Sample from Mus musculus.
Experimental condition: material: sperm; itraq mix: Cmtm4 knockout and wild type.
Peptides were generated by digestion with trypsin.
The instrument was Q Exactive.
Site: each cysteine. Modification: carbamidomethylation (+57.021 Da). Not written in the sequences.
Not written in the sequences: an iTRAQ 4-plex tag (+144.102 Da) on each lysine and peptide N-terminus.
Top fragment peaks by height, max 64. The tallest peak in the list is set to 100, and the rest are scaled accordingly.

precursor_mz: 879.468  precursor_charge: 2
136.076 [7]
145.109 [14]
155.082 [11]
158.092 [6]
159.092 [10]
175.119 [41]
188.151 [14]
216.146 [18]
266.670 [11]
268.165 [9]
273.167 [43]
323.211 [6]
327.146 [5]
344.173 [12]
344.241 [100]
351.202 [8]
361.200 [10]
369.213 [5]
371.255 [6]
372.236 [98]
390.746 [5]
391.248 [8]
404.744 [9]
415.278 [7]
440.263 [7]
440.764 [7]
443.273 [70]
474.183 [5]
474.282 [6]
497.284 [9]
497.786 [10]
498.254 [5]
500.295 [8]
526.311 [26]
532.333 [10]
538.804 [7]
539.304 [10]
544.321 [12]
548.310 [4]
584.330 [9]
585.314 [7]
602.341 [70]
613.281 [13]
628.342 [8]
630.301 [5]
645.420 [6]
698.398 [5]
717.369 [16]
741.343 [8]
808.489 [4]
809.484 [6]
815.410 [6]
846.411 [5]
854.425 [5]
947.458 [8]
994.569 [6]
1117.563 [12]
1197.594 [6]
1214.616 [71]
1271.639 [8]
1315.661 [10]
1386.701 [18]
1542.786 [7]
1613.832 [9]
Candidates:
* AGVATPGLTEDQLWR - 99%
Modifications: only the fixed ones
Chemical formula: C75[13C]3H124N21[15N]O24
Calculated monoisotopic mass: 1756.9230 Da
Explained intensity: 79%
Cleavages seen: 14 of 14
Protein match: Sideroflexin-3 (Sfxn3, Q91V61)
Organism: Mus musculus
Neutral mass: 1756.921 Da
Stretches of unproven order: none
Marked peaks: 344.241 = a3; 372.236 = b3; 1214.616 = y10; 443.273 = b4; 602.341 = y4; 273.167 = b2; 175.119 = y1; 526.311 = b5-H2O; 216.146 = b1; 1386.701 = y12; 717.369 = y5; 188.151 = a1; 145.109 = tag ion; 613.281 = internal PGLTED; 344.173 = y2-NH3; 544.321 = b5; 1117.563 = y9; 155.082 = internal PG; 361.200 = y2; 1315.661 = y11; 159.092 = imm W; 268.165 = internal PGL; 584.330 = y4-H2O; 947.458 = y7; 415.278 = a4; 585.314 = y4-NH3; 1542.786 = y14; 474.282 = y3; 158.092 = y1-NH3; 1197.594 = y10-NH3; 846.411 = y6; 369.213 = internal VATP; 698.398 = b7; 498.254 = internal PGLTE; 474.183 = internal TEDQ